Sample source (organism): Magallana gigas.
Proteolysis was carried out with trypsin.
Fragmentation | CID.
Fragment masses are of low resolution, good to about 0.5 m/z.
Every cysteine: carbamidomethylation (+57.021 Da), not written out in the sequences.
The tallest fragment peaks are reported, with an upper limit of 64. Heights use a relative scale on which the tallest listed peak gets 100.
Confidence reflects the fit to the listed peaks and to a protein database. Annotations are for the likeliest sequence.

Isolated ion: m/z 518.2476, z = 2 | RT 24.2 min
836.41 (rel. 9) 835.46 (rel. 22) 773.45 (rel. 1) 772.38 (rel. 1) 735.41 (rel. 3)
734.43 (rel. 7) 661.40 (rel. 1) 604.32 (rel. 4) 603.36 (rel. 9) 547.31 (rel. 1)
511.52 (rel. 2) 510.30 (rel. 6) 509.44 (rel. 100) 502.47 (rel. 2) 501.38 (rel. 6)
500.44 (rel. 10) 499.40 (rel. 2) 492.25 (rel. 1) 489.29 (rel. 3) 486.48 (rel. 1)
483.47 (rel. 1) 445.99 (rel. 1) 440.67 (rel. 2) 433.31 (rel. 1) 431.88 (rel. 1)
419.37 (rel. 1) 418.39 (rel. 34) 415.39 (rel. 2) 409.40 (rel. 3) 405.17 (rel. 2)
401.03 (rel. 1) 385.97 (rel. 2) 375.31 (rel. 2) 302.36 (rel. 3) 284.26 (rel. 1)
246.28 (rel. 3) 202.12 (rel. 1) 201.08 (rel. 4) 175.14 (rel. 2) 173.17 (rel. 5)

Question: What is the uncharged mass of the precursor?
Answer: 1034.481 Da, obtained as 2 × (m/z − 1.00728).

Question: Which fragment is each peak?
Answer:
precursor-H2O 2+	509.44
y7 2+	418.39
y7	835.46
y5	603.36
y7 isotope	836.41
y6	734.43
a2	173.17
b2	201.08
y5 isotope	604.32
y7-H2O 2+	409.40
y6 isotope	735.41
y4	489.29
y2	246.28
b4-H2O	415.39
y3	375.31
b4	433.31
b6	661.40

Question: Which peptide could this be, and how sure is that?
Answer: SLTMNNEAR
Chance of being right: 99%

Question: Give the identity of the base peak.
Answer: Peak at m/z 509.44, assigned precursor-H2O 2+: the whole peptide after loss of water.

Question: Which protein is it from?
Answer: ABC-type glutathione-S-conjugate transporter (A0A8W8KS48), residues 427 to 435; it is shared, with other genes numbering 1.